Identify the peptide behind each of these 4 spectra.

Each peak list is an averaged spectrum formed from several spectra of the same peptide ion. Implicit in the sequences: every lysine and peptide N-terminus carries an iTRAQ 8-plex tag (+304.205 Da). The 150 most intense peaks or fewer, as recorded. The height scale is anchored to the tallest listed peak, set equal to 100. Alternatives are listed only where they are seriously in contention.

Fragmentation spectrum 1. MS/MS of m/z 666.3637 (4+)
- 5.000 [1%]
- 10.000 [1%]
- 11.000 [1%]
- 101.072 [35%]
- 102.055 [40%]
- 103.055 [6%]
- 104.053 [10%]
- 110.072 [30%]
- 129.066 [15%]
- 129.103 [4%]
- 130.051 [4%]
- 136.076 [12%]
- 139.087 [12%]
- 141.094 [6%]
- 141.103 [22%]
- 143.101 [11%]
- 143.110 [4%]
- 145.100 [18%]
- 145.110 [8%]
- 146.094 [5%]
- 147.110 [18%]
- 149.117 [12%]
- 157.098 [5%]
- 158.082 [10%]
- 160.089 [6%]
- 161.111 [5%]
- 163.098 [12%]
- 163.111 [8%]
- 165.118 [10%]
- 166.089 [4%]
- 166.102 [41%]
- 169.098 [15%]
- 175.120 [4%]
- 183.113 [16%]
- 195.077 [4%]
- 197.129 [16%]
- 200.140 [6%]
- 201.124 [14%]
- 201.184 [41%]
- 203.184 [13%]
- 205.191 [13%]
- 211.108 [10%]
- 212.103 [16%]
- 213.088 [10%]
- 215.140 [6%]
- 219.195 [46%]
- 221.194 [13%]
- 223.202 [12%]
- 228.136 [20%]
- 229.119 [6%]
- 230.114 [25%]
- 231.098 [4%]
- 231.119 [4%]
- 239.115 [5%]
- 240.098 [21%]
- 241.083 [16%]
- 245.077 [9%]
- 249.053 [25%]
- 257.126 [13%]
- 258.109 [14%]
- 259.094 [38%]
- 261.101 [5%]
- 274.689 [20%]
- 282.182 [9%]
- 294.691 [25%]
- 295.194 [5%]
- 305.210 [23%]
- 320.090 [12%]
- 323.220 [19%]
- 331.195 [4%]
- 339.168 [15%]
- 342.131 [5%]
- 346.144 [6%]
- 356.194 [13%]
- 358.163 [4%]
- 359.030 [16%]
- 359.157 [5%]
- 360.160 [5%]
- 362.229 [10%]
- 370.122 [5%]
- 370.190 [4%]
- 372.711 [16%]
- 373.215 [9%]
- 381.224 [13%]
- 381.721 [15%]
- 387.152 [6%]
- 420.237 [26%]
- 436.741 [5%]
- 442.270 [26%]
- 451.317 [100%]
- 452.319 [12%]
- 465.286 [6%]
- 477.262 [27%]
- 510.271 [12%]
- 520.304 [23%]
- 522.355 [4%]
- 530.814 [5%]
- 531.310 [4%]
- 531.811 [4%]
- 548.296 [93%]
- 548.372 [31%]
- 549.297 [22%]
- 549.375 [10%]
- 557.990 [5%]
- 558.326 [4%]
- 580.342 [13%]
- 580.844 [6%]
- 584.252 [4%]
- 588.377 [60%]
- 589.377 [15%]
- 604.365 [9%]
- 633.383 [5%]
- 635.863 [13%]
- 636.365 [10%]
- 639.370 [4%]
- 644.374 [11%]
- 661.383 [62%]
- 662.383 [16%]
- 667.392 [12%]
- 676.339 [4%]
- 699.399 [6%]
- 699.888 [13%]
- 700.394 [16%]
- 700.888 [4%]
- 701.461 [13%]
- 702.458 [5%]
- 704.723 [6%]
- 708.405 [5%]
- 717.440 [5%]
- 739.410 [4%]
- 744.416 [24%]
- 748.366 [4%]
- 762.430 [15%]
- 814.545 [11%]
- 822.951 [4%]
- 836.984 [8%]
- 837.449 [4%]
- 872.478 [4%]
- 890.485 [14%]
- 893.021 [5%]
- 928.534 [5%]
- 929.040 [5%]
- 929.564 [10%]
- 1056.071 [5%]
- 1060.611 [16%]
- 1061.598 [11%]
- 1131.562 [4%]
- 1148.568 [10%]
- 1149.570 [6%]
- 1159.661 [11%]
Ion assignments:
- 451.317: y1 +K
- 588.377: y2 +H
- 294.691: y2^2+
- 701.461: y3 +L
- 814.545: y4 +L
- 929.564: y5 +D
- 465.286: y5^2+
- 1060.611: y6 +M
- 530.814: y6^2+
- 1159.661: y7 +V
- 580.342: y7^2+
- 644.374: y8^2+ +Q
- 708.405: y9^2+ +Q
- 420.237: b1 +D
- 477.262: b2 +G
- 548.296: b3 +A
- 661.383: b4 +L
- 762.430: b5 +T
- 890.485: b6 +Q
- 1148.568: b8 +EE
- 635.863: y8-NH3^2+
- 699.399: y9-H2O^2+
- 699.888: y9-NH3^2+
- 744.416: b5-H2O
- 872.478: b6-H2O
- 1131.562: b8-NH3
- 520.304: a3
- 633.383: a4
- 346.144: int. VMD
- 356.194: int. VQQ
- 358.163: int. EEV
- 359.157: int. TQE
- 360.160: int. MDL
- 387.152: int. QEE
- 101.072: imm(Q)
- 102.055: imm(E)
- 104.053: imm(M)
- 110.072: imm(H)
- 305.210: whole tag
- 295.194: y2^2+ iso1
- 452.319: y1 iso1
- 531.310: y6^2+ iso1
- 531.811: y6^2+ iso2
- 549.297: b3 iso1
- 580.844: y7^2+ iso1
- 589.377: y2 iso1
- 636.365: y8-NH3^2+ iso1
- 662.383: b4 iso1
- 700.394: y9-NH3^2+ iso1
- 700.888: y9-NH3^2+ iso2
- 702.458: y3 iso1
- 1061.598: y6 iso1
- 1149.570: b8 iso1
Best candidate: DGALTQEEVQQVMDLLHK (near certain, 99%)

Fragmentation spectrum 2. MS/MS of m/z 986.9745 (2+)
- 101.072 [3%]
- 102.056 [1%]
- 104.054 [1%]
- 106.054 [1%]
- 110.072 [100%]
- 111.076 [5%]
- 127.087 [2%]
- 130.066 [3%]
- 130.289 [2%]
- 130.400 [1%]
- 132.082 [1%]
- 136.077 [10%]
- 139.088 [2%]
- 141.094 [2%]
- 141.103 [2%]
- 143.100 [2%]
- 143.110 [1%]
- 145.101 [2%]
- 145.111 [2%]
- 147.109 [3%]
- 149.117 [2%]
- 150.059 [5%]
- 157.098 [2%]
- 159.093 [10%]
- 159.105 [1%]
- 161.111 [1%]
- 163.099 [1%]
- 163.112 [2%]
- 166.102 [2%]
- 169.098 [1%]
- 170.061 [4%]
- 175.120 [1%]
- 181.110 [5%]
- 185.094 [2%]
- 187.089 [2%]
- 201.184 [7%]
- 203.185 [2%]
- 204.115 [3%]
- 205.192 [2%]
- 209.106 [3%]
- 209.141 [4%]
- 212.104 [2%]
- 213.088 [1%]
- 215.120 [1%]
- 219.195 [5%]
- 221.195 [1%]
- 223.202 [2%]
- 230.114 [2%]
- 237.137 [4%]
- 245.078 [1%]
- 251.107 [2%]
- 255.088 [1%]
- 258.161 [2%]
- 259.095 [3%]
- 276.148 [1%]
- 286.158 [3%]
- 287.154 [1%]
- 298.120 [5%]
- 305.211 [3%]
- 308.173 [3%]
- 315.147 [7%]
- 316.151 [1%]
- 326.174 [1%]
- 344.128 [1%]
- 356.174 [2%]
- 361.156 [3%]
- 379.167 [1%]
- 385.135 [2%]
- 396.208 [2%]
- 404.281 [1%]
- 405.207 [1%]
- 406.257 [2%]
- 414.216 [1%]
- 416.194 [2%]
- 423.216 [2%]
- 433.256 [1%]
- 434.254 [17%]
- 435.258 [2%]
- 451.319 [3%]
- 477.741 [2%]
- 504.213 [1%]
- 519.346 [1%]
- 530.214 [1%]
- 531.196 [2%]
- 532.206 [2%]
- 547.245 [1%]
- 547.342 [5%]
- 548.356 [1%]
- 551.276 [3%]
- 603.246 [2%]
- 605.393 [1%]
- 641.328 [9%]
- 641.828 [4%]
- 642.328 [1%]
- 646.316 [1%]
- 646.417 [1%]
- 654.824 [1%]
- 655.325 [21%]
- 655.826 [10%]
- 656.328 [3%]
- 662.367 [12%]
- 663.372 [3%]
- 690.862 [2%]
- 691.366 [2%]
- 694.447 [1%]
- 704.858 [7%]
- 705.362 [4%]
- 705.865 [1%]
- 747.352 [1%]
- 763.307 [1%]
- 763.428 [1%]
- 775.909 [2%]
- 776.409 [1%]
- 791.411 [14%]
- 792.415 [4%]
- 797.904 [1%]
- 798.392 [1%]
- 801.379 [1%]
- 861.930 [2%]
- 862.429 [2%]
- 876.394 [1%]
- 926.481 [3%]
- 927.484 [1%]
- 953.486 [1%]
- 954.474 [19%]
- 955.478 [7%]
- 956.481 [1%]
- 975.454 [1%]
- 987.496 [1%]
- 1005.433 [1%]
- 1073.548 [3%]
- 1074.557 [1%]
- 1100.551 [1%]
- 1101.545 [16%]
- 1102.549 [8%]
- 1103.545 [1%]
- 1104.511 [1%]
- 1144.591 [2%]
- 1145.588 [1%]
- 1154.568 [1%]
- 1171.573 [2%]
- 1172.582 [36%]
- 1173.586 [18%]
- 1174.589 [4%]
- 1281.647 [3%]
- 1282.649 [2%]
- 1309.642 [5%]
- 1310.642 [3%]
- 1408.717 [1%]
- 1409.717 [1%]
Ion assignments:
- 150.059: y1 +M
- 251.107: y2 +T
- 379.167: y3 +Q
- 801.379: y6 +HVW
- 434.254: b1 +E
- 547.342: b2 +I
- 662.367: b3 +D
- 791.411: b4 +E
- 954.474: b5 +Y
- 1101.545: b6 +F
- 1172.582: b7 +A
- 1309.642: b8 +H
- 655.325: b8^2+
- 1408.717: b9 +V
- 704.858: b9^2+
- 797.904: b10^2+ +W
- 861.930: b11^2+ +Q
- 361.156: y3-H2O
- 1154.568: b7-H2O
- 406.257: a1
- 519.346: a2
- 763.428: a4
- 926.481: a5
- 1073.548: a6
- 1144.591: a7
- 1281.647: a8
- 181.110: int. AH-CO
- 209.106: int. AH
- 209.141: int. HV-CO
- 212.104: int. QT-H2O
- 230.114: int. QT
- 237.137: int. HV
- 245.078: int. DE
- 258.161: int. VW-CO
- 286.158: int. VW
- 287.154: int. WQ-CO
- 308.173: int. AHV
- 315.147: int. WQ
- 356.174: int. FAH
- 414.216: int. VWQ
- 416.194: int. WQT
- 423.216: int. HVW
- 551.276: int. HVWQ
- 101.072: imm(Q)
- 102.056: imm(E)
- 104.054: imm(M)
- 110.072: imm(H)
- 136.077: imm(Y)
- 159.093: imm(W)
- 305.211: whole tag
- 111.076: imm(H) iso1
- 316.151: int. WQ iso1
- 435.258: b1 iso1
- 655.826: b8^2+ iso1
- 656.328: b8^2+ iso2
- 663.372: b3 iso1
- 705.362: b9^2+ iso1
- 705.865: b9^2+ iso2
- 792.415: b4 iso1
- 798.392: b10^2+ iso1
- 862.429: b11^2+ iso1
- 927.484: a5 iso1
- 955.478: b5 iso1
- 956.481: b5 iso2
- 1074.557: a6 iso1
- 1102.549: b6 iso1
- 1103.545: b6 iso2
- 1145.588: a7 iso1
- 1173.586: b7 iso1
- 1174.589: b7 iso2
- 1282.649: a8 iso1
- 1310.642: b8 iso1
- 1409.717: b9 iso1
Best candidate: EIDEYFAHVWQTM (near certain, 99%)

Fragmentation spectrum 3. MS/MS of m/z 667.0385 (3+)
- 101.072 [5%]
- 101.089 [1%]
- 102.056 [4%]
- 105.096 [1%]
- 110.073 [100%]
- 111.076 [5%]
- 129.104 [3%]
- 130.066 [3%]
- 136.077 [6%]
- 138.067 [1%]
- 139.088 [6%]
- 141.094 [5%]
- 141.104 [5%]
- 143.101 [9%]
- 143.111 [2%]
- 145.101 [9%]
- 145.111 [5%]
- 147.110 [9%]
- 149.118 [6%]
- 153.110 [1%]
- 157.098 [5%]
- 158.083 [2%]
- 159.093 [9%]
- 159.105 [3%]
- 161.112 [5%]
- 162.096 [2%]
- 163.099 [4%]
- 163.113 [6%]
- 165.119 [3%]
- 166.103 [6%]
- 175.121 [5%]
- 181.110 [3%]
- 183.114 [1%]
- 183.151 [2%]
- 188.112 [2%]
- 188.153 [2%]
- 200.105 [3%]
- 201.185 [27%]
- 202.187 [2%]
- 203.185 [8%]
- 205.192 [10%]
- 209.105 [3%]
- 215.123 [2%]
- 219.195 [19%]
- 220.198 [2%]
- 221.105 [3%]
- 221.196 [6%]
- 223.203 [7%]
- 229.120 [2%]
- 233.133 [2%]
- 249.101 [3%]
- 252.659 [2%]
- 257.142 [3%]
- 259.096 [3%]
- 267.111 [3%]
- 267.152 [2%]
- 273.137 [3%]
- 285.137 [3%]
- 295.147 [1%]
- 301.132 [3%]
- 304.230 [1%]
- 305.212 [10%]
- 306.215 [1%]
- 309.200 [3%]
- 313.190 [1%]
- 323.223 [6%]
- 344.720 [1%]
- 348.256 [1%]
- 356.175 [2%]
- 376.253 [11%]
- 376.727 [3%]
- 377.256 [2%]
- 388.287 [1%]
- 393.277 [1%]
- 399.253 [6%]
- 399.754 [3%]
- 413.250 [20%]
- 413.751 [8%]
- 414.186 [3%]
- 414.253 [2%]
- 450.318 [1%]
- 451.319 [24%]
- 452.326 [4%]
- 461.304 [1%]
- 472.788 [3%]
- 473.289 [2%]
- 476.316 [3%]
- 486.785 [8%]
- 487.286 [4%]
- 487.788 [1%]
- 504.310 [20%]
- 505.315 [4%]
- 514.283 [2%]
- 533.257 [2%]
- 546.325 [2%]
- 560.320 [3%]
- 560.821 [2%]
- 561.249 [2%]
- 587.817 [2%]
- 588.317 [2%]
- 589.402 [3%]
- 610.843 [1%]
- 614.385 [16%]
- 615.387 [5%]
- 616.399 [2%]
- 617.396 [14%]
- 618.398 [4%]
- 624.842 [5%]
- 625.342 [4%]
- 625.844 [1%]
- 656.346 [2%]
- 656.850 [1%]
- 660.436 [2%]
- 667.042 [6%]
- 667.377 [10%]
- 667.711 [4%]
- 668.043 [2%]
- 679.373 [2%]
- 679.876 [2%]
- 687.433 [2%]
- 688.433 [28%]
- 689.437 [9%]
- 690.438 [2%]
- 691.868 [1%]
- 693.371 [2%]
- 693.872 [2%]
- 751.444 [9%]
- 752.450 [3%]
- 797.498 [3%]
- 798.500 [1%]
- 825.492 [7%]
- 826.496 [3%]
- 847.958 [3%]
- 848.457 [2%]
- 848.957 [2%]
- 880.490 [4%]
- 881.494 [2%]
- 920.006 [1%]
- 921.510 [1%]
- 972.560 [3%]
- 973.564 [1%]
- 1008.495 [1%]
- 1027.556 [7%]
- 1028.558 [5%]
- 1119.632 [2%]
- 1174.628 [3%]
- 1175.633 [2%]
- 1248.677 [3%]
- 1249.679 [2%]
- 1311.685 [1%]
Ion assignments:
- 451.319: y1 +K
- 614.385: y2 +Y
- 751.444: y3 +H
- 880.490: y4 +E
- 1027.556: y5 +F
- 514.283: y5^2+
- 1174.628: y6 +F
- 587.817: y6^2+
- 1311.685: y7 +H
- 656.346: y7^2+
- 691.868: y8^2+ +A
- 376.253: b1 +A
- 504.310: b2 +Q
- 617.396: b3 +I
- 688.433: b4 +A
- 825.492: b5 +H
- 413.250: b5^2+
- 972.560: b6 +F
- 486.785: b6^2+
- 1119.632: b7 +F
- 560.320: b7^2+
- 1248.677: b8 +E
- 624.842: b8^2+
- 693.371: b9^2+ +H
- 348.256: a1
- 476.316: a2
- 589.402: a3
- 660.436: a4
- 797.498: a5
- 667.042: precursor^3+
- 181.110: int. AH-CO
- 209.105: int. AH
- 249.101: int. EH-H2O
- 257.142: int. HF-CO
- 267.111: int. EH
- 267.152: int. FF-CO
- 273.137: int. HY-CO
- 285.137: int. HF
- 295.147: int. FF
- 301.132: int. HY
- 313.190: int. QIA
- 356.175: int. AHF
- 414.186: int. FEH
- 561.249: int. HFFE
- 101.072: imm(Q)
- 102.056: imm(E)
- 110.073: imm(H)
- 136.077: imm(Y)
- 305.212: whole tag
- 111.076: imm(H) iso1
- 306.215: whole tag iso1
- 377.256: b1 iso1
- 413.751: b5^2+ iso1
- 414.253: b5^2+ iso2
- 452.326: y1 iso1
- 487.286: b6^2+ iso1
- 487.788: b6^2+ iso2
- 505.315: b2 iso1
- 560.821: b7^2+ iso1
- 588.317: y6^2+ iso1
- 615.387: y2 iso1
- 616.399: y2 iso2
- 618.398: b3 iso1
- 625.342: b8^2+ iso1
- 625.844: b8^2+ iso2
- 656.850: y7^2+ iso1
- 667.377: precursor^3+ iso1
- 667.711: precursor^3+ iso2
- 668.043: precursor^3+ iso3
- 689.437: b4 iso1
- 690.438: b4 iso2
- 693.872: b9^2+ iso1
- 752.450: y3 iso1
- 798.500: a5 iso1
- 826.496: b5 iso1
- 881.494: y4 iso1
- 973.564: b6 iso1
- 1028.558: y5 iso1
- 1175.633: y6 iso1
- 1249.679: b8 iso1
Best candidate: AQIAHFFEHYK (near certain, 99%)

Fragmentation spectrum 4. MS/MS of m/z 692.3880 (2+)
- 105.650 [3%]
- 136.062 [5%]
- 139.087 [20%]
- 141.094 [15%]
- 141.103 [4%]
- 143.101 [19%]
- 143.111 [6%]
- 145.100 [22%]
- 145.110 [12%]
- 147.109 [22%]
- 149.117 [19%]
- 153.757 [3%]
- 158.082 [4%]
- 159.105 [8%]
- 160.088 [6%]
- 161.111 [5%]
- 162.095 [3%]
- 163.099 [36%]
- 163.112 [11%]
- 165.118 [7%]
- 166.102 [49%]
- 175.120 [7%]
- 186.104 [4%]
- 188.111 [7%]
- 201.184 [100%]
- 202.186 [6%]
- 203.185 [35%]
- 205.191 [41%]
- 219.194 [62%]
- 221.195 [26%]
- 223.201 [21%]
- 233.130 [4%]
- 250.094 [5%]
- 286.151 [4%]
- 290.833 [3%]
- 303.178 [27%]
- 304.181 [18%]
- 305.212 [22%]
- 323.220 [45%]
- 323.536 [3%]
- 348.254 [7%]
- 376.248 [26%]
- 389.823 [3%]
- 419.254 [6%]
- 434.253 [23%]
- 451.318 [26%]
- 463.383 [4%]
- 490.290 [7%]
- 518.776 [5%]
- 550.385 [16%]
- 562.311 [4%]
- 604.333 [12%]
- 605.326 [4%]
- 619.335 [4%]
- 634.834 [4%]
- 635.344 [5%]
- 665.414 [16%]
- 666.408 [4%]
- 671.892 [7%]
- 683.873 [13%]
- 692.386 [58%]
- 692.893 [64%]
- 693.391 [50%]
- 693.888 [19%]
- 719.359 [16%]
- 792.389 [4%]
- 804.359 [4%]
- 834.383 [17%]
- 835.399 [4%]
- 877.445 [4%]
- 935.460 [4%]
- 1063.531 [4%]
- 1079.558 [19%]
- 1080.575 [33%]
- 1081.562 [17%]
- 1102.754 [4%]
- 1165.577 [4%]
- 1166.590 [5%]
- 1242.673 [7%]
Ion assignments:
- 451.318: y1 +K
- 550.385: y2 +V
- 665.414: y3 +D
- 376.248: b1 +A
- 490.290: b2 +N
- 604.333: b3 +N
- 719.359: b4 +N[Deamidated]
- 834.383: b5 +D
- 877.445: y5-NH3
- 348.254: a1
- 683.873: precursor-NH3^2+
- 692.386: precursor^2+
- 305.212: whole tag
- 605.326: b3 iso1
- 666.408: y3 iso1
- 692.893: precursor^2+ iso1
- 693.391: precursor^2+ iso2
- 693.888: precursor^2+ iso3
- 835.399: b5 iso1
Best candidate: ANNN[Deamidated]DVK (very likely, 95%)

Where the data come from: The material is from Escherichia coli. These are HCD spectra.